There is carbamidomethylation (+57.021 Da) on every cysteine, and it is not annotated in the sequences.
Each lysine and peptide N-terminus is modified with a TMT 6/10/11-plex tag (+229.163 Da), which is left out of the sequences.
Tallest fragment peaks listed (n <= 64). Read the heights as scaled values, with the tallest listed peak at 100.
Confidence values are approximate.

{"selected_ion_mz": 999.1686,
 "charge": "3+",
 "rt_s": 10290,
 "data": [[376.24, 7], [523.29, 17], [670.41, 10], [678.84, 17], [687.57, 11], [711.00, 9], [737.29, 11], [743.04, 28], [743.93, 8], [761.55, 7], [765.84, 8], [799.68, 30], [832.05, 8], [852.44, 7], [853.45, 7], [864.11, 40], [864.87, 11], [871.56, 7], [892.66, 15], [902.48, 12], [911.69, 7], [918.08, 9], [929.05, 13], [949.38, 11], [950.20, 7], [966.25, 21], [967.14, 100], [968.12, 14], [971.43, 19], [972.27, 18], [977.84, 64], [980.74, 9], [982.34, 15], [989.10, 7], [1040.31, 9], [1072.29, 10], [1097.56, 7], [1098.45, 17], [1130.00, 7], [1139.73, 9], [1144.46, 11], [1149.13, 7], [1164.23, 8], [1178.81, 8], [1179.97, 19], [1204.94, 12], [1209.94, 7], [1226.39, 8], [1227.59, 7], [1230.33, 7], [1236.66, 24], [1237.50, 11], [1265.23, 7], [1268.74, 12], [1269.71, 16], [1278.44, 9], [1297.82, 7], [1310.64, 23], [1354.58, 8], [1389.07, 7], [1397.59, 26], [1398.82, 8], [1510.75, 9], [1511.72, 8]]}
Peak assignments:
376.24,y1 +K
523.29,y2 +F
737.29,y4 +VD
852.44,y5 +D
1098.45,y7 +MD
1397.59,y10 +EGL
1510.75,y11 +I
929.05,y14 2+ +M(+15.99)AQ
1226.39,y20 2+
678.84,b11 2+
743.04,b12 2+ +Q
799.68,b13 2+ +I
864.11,b14 2+ +E
892.66,b15 2+ +G
1072.29,b18 2+ +LMD
1130.00,b19 2+ +D
1236.66,b21 2+ +VD
949.38,y6-H2O or b16 2+
1511.72,y11 M+1
Peptide candidates:
1) TVLSANADHM(+15.99)AQIEGLMDDVDFK selected as M+1 - 65%
2) TVLSAN(+0.98)ADHM(+15.99)AQIEGLMDDVDFK - 20%
From protein: Hypoxia up-regulated protein 1 (HYOU1, Q9Y4L1) | Organism: Homo sapiens | Observed mass: 2994.484 Da (M+1 peak)

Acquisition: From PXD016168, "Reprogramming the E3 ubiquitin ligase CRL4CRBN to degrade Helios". Source organism: Homo sapiens. Conditions of this sample: run type: fraction series; strain: Jurkat; material: cells; health: T-cell acute lymphoblastic leukemia cell line; time: 4 hours; tmt channels: vehicle (DMSO) x3, ALV1 1 µM, ALV2 1 µM; fraction: 6. Enzyme used for proteolysis: trypsin. Fragment spectra were generated by CID and measured on Orbitrap Fusion Lumos. The fragment scans are low resolution (about ±0.5 m/z).